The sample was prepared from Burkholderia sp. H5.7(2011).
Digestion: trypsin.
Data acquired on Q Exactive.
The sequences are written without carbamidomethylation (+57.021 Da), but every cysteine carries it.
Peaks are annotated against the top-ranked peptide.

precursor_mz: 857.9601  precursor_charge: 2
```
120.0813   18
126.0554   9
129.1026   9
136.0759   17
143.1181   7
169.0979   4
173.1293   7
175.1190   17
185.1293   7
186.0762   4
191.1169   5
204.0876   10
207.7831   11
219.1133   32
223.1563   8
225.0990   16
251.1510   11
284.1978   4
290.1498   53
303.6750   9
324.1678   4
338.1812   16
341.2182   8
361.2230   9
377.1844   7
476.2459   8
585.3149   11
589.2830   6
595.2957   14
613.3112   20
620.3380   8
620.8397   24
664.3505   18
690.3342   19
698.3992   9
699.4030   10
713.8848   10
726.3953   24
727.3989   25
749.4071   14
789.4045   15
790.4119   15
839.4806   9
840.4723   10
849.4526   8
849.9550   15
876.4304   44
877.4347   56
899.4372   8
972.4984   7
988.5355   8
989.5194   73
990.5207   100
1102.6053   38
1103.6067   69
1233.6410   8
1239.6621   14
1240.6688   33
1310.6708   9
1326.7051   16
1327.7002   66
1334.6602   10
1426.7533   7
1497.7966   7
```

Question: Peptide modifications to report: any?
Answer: No reportable modification.

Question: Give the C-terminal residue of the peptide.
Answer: That is arginine (R).

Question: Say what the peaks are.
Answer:
mz,ion
175.1190,y1 +R
589.2830,y4 +NNW
690.3342,y5 +T
789.4045,y6 +V
876.4304,y7 +S
989.5194,y8 +L
1102.6053,y9 +L
1239.6621,y10 +H
620.3380,y10++
1326.7051,y11 +S
219.1133,b2 +FA
290.1498,b3 +A
476.2459,b5 +VS
613.3112,b6 +H
726.3953,b7 +L
839.4806,b8 +L
1240.6688,b12
620.8397,b12++
972.4984,y8-NH3
595.2957,b6-H2O
191.1169,a2
585.3149,a6
698.3992,a7
849.4526,prec-NH3++
223.1563,internal-HL-CO
225.0990,internal-SH
251.1510,internal-HL
324.1678,internal-VSH
338.1812,internal-SHL
120.0813,imm. F
790.4119,y6 M+1
849.9550,prec-NH3++ M+1

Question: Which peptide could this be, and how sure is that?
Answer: FAAVSHLLSVTNNWR (confidence 99%)

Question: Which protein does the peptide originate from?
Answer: NADH-quinone oxidoreductase subunit C (nuoC, A0A2S8ITZ5, Burkholderia cepacia), residues 78 to 92 (shared; other genes: 2).

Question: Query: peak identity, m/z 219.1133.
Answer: That peak, m/z 219.1133, is b2: the first 2 residues (FA), charge 1+.

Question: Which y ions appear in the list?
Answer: y1, y4, y5, y6, y7, y8, y9, y10 and y11.